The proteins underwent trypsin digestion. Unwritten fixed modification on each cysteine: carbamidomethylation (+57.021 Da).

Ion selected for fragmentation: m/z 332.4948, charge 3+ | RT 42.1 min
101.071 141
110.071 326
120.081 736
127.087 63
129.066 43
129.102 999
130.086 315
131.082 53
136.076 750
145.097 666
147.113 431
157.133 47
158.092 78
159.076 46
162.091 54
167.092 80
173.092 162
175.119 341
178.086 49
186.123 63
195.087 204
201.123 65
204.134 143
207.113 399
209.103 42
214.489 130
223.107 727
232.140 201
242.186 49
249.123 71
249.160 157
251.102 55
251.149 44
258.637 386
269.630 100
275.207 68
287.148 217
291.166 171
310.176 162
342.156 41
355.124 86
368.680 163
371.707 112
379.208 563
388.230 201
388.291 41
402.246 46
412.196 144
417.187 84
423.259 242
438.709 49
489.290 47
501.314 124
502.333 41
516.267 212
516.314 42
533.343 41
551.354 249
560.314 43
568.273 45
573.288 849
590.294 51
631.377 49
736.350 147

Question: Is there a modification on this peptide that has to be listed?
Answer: None.

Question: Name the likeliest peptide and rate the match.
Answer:
1) TASYGHFGR (99%)

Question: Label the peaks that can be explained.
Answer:
  110.071 imm(H)
  120.081 imm(F)
  131.082 internal-AS-CO
  136.076 imm(Y)
  145.097 a2
  158.092 y1-NH3
  159.076 internal-AS
  167.092 internal-GH-CO
  173.092 b2
  175.119 y1
  195.087 internal-GH
  223.107 internal-SY-CO
  232.140 y2
  251.102 internal-SY
  258.637 y4^2+
  287.148 y5^2+
  342.156 internal-GHF
  368.680 y6^2+
  379.208 y3
  412.196 y7^2+
  438.709 y8-H2O^2+
  516.267 y4
  573.288 y5
  736.350 y6

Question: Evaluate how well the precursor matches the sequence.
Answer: Using the theoretical m/z of 332.4946, one obtains an error of +0.5 ppm.

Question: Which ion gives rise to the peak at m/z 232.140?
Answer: m/z 232.140 is y2: the last 2 residues (GR), charge 1+.